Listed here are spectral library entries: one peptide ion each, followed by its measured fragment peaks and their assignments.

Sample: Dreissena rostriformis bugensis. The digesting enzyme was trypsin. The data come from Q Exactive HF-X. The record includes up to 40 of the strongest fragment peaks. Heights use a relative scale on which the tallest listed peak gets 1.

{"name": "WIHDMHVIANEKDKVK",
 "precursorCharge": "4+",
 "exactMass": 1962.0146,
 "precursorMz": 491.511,
 "ions": {"104.05": [0.15, "immonium M"], "110.07": [0.73, "immonium H"], "120.08": 0.16, "129.10": [1.00, "y1-18"], "130.07": 0.12, "130.09": [0.28, "y1-17"], "132.08": 0.24, "136.08": 0.14, "147.11": [0.41, "y1"], "159.09": [0.68, "immonium W"], "170.06": 0.27, "173.13": 0.13, "175.12": 0.26, "185.17": 0.21, "187.09": 0.14, "200.14": 0.16, "246.18": [0.15, "y2"], "253.09": [0.26, "internal HD"], "255.15": 0.33, "261.10": 0.12, "272.18": [0.59, "a2"], "310.63": 0.16, "367.18": 0.13, "384.13": [0.16, "internal HDM"], "388.17": 0.14, "402.17": 0.17, "466.27": [0.14, "y8^2"], "489.30": [0.20, "y4"], "521.19": [0.33, "internal HDMH"], "535.23": 0.19, "555.29": [0.14, "y14^3"], "620.26": 0.17, "664.33": 0.17, "666.26": 0.14, "795.37": 0.21, "803.32": 0.18, "860.48": [0.13, "y7"], "882.40": 0.17, "931.52": [0.26, "y8"], "1044.60": [0.13, "y9"]}}
P(correct): 99%

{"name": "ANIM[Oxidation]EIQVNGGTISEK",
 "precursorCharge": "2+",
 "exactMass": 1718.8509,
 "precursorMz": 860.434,
 "ions": {"110.07": 0.32, "129.10": [0.43, "y1-18"], "130.09": [0.23, "y1-17"], "147.11": [0.48, "y1"], "169.13": 0.19, "186.09": [0.99, "b2"], "261.13": [0.22, "internal IM[Oxidation]"], "277.09": [0.45, "internal M[Oxidation]E"], "299.17": [0.38, "b3"], "343.23": 0.88, "363.19": [0.67, "y3"], "390.17": [0.62, "internal IM[Oxidation]E"], "424.15": 0.21, "441.17": 0.24, "442.16": 0.61, "446.21": [0.22, "b4"], "476.27": [0.22, "y4"], "513.20": 0.26, "558.22": [0.19, "b5-17"], "575.25": [0.44, "b5"], "620.21": 0.23, "625.33": 0.25, "688.33": [0.23, "b6"], "691.36": [0.52, "y7"], "733.29": 0.22, "740.37": 0.27, "805.40": [1.00, "y8"], "850.90": 0.20, "851.40": 0.25, "904.47": [0.73, "y9"], "1011.52": 0.44, "1014.51": [0.22, "y10-18"], "1015.51": [0.66, "y10-17"], "1032.53": [0.87, "y10"], "1065.52": 0.21, "1066.53": 0.23, "1067.51": 0.21, "1075.51": 0.73, "1145.61": [0.56, "y11"], "1274.66": [0.43, "y12"]}}
P(correct): 99%

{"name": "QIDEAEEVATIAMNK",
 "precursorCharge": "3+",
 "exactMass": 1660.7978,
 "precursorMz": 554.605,
 "ions": {"102.06": [0.14, "immonium E"], "120.08": 0.18, "129.10": [0.20, "y1-18"], "131.12": 0.53, "169.13": 0.13, "197.13": 0.31, "204.13": 0.20, "208.10": 0.11, "214.15": [0.17, "a2"], "225.12": [0.37, "b2-17"], "241.08": 0.13, "242.15": [0.84, "b2"], "245.08": 0.12, "258.11": 0.15, "261.16": [0.20, "y2"], "286.18": [0.11, "internal ATI"], "310.21": 0.26, "317.22": 0.25, "370.26": 0.14, "371.19": 0.15, "392.20": [0.14, "y3"], "421.24": 0.16, "423.30": 0.29, "430.30": 0.24, "463.23": [0.30, "y4"], "489.80": 0.21, "534.33": 0.13, "536.38": 0.12, "543.38": 0.25, "552.34": 0.16, "576.32": [0.12, "y5"], "665.42": 0.11, "677.37": [0.18, "y6"], "739.51": 1.00, "748.40": [0.18, "y7"], "797.33": [0.15, "b7-18"], "815.33": [0.13, "b7"], "850.54": 0.24, "868.55": 0.57, "979.57": 0.15}}
P(correct): 99%

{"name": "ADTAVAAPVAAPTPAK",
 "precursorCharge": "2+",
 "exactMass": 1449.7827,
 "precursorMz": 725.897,
 "ions": {"110.07": 0.09, "129.10": [0.19, "y1-18"], "136.08": 0.09, "147.11": [0.09, "y1"], "171.11": [0.09, "internal AV"], "173.09": [0.13, "internal TA"], "175.12": 0.11, "187.07": [0.07, "b2"], "197.13": [0.08, "internal PV"], "242.15": [0.10, "internal AVA"], "268.17": [0.08, "internal APV"], "270.11": [0.38, "b3-18"], "272.16": [0.13, "internal TAV"], "288.12": [0.31, "b3"], "313.15": 0.08, "315.20": [0.39, "y3"], "329.15": 0.06, "339.20": [0.19, "internal VAAP"], "341.14": [0.40, "b4-18"], "343.20": [0.06, "internal TAVA"], "359.15": [0.31, "b4"], "410.25": 0.10, "412.18": 0.08, "426.24": 0.07, "430.18": 0.15, "440.21": [0.08, "b5-18"], "458.23": [0.14, "b5"], "481.27": 0.06, "483.22": 0.07, "495.29": [0.14, "y5-18"], "501.23": 0.10, "511.25": [0.10, "b6-18"], "513.30": [0.49, "y5"], "529.26": [0.10, "b6"], "584.34": [0.21, "y6"], "655.38": [0.18, "y7"], "851.50": [1.00, "y9"], "922.53": [0.41, "y10"], "993.57": [0.68, "y11"], "1092.64": [0.18, "y12"]}}
P(correct): 99%